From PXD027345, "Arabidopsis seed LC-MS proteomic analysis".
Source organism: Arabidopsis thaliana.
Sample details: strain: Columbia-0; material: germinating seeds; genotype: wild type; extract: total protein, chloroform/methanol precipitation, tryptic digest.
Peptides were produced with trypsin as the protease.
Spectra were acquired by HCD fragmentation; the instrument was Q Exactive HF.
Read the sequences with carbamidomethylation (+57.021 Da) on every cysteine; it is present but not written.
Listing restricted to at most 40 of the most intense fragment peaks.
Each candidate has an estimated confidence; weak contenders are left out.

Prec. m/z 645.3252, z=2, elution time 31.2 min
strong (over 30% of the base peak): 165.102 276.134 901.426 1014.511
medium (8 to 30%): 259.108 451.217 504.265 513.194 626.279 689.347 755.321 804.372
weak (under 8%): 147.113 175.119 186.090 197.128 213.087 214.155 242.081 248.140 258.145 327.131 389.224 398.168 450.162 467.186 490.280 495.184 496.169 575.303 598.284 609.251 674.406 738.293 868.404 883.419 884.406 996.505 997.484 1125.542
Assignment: FQLPDNADLEK
Reliability: very high
Molecular formula: C57H88N14O20; Matched intensity: 76%; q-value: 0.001; Protein's organism: Arabidopsis thaliana; Precursor neutral mass: 1288.636 Da
Labelled peaks: y1 = 147.113, y4 = 504.265, y5 = 575.303, y6 = 689.347, y7 = 804.372, y8 = 901.426, y8 2+ = 451.217, y9 = 1014.511, b2 = 276.134, y2-H2O = 258.145, y8-H2O = 883.419, y8-NH3 = 884.406, y9-H2O = 996.505, y9-NH3 = 997.484, b2-NH3 = 259.108, a2 = 248.140, int(PD) = 213.087, int(PDN) = 327.131, int(PDNA) = 398.168, int(PDNAD) = 513.194, int(PDNADL) = 626.279